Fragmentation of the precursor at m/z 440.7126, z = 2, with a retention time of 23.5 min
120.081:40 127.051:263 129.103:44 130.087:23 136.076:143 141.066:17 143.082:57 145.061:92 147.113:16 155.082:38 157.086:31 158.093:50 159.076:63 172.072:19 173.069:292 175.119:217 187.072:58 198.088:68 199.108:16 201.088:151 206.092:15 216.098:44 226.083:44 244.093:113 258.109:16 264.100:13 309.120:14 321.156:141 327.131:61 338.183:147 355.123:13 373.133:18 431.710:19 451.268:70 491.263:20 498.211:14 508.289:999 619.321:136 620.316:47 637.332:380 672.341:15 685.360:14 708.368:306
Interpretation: GDAEGLYR
Certainty: 0.99
Not ruled out: -
Modified residues: none
Molecular formula: C37H57N11O14
Precursor mass error: +2.3 ppm
Share of listed intensity explained: 74%
Cleavages seen: 6 of 7
Protein: Succinylglutamate desuccinylase/Aspartoacylase catalytic domain-containing protein (BruAb1_0312, Q57F72)
Protein positions: 231-238
Organism: Brucella abortus
Precursor neutral mass: 879.411 Da
Fragment assignments:
  175.119 y1 +R
  338.183 y2 +Y
  451.268 y3 +L
  508.289 y4 +G
  637.332 y5 +E
  708.368 y6 +A
  244.093 b3 +GDA
  373.133 b4 +E
  158.093 y1-NH3
  321.156 y2-NH3
  491.263 y4-NH3
  619.321 y5-H2O
  226.083 b3-H2O
  355.123 b4-H2O
  145.061 a2
  216.098 a3
  431.710 precursor-H2O++
  159.076 int DA-CO
  187.072 int DA
  201.088 int AE
  258.109 int AEG
  136.076 Imm-Y

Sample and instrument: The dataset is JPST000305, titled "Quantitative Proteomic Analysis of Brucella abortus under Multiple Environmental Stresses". The sample under study is from Brucella abortus. The sample: strain: 104-M; material: cells. The digest was prepared with trypsin. For these measurements the instrument was Q Exactive.